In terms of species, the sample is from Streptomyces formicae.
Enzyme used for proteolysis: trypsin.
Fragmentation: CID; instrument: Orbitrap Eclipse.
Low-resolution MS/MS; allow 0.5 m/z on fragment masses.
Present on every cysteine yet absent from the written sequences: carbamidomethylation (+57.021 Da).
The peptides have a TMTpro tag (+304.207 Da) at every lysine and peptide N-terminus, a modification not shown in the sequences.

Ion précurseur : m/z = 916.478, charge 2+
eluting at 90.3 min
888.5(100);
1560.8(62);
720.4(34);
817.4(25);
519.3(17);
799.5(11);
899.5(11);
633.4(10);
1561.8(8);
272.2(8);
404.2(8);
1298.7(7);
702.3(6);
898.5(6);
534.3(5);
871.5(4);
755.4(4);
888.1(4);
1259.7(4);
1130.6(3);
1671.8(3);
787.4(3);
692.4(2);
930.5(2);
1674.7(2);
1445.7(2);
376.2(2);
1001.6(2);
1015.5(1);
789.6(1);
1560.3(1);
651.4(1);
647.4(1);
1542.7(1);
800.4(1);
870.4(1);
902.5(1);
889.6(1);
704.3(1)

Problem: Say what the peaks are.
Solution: 272.2 y2, 534.3 b2, 647.4 b3, 702.3 y5, 799.5 b5-H2O, 817.4 b5, 930.5 b6, 1001.6 b7, 1130.6 b8, 1259.7 b9, 1298.7 y11, 1445.7 b10, 1560.8 b11, 1561.8 b11 isotope

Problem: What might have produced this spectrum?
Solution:
* NDLGLLAEEWDPR	99%